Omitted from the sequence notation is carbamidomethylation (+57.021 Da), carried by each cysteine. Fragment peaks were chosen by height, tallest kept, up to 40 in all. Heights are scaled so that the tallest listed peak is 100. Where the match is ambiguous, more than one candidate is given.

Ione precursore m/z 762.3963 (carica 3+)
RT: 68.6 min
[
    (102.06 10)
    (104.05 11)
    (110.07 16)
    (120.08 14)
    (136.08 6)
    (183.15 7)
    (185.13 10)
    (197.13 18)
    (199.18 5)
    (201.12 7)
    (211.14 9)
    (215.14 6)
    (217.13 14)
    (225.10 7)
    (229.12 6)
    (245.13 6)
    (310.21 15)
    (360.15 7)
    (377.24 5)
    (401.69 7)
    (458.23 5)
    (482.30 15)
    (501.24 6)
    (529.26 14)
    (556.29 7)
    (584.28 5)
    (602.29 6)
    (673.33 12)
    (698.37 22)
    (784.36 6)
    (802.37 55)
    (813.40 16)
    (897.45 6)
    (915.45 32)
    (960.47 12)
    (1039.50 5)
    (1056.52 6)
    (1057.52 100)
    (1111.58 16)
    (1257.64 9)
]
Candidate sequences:
1. HSLYTAELITVPFDSESPIR[+10.0083], 0.99
Modifications: a heavy SILAC label on R20 | Molecular formula: C97[13C]6H159N21[15N]4O33 | Calculated mass: 2284.1615 Da | Mass error: +2.4 ppm | Intensity explained: 91% | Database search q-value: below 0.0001 | Organism: Homo sapiens | Neutral mass: 2284.167 Da | Order not fixed by the main ion series: H1-S2, L3-Y4, T10-V11, S15-E16, S17-I19
Peaks accounted for: E immonium = 102.06, H immonium = 110.07, F immonium = 120.08, Y immonium = 136.08, int PI-CO = 183.15, y1 = 185.13, int VP = 197.13, int SL = 201.12, int PI = 211.14, int IT = 215.14, int PF-CO = 217.13, b2 = 225.10, int PF = 245.13, int PFD = 360.15, b7 2+ = 401.69, b8 2+ = 458.23, y4 = 482.30, b4 = 501.24, y9 2+ = 529.26, b10-H2O 2+ = 556.29, b5-H2O = 584.28, b5 = 602.29, b6 = 673.33, y6 = 698.37, b7-H2O = 784.36, b7 = 802.37, y7 = 813.40, b8-H2O = 897.45, b8 = 915.45, y8 = 960.47, y9-H2O = 1039.50, y9 = 1057.52, b10-H2O = 1111.58, y11 = 1257.64

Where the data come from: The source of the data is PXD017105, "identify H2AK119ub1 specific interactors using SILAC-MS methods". The sample material stems from Homo sapiens. Sample details: strain: HEK293T; material: nuclear extract pull-down; extract: mononucleosome pull-down, in-gel digest; bait: H2AK119ub1 mononucleosome and unmodified H2A mononucleosome mixed. For digestion, trypsin was used. Instrument: Q Exactive; fragmentation: HCD.